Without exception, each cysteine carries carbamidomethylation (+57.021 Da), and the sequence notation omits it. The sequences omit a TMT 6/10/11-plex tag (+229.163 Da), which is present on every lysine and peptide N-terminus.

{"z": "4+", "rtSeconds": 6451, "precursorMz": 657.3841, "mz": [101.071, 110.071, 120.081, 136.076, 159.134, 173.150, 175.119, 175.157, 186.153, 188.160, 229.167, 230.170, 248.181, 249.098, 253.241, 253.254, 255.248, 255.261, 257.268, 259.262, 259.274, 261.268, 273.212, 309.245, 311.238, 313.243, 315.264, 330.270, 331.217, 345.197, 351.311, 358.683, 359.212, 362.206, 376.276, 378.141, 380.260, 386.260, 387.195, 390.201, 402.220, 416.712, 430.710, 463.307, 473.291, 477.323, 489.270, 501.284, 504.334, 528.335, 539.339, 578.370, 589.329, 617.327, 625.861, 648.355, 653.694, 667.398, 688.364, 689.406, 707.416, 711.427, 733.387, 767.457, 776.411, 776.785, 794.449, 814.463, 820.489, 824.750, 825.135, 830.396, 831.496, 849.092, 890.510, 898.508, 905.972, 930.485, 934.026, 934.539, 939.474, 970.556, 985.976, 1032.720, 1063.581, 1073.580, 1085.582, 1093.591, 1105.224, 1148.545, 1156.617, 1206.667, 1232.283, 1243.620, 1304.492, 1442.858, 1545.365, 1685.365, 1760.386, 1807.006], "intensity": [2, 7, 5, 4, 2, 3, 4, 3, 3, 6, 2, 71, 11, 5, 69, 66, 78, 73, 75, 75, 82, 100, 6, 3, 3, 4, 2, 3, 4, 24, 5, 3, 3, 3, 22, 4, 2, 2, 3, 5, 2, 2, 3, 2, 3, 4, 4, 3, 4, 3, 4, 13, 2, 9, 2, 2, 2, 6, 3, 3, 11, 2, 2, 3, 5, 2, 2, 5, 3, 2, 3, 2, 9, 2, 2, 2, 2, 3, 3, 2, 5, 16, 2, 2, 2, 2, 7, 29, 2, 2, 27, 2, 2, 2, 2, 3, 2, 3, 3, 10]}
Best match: EKDFDIKENIETTK, fairly high, 90%
Chemical formula: C106[13C]16H200N22[15N]4O36
Calculated monoisotopic mass: 2625.5037 Da
Bond coverage: 11 of 13
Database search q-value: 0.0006
Residues the ladder does not order: K2-D3, F4-D5
Identified fragments:
mz,ion
376.28,y1
477.32,y2
578.37,y3
707.42,y4
820.49,y5
934.54,y6
1063.58,y7
767.46,y9²⁺
898.51,y11²⁺
359.21,b1
831.50,b3
1093.59,b5
1206.67,b6
1807.01,b9
689.41,y4-H2O
814.46,b3-NH3
331.22,a1
120.08,immonium F
230.17,whole tag

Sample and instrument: The sample was obtained from Mytilus galloprovincialis. Recorded for this sample: material: oocytes; multiplexed conditions: seawater control, DMSO 1.5 M, ethylene glycol 1.5 M, each cryoprotectant with flash freezing or monitored slow freezing; fraction: 4. Enzyme: trypsin. Measurements were performed with LTQ Orbitrap Elite as the instrument.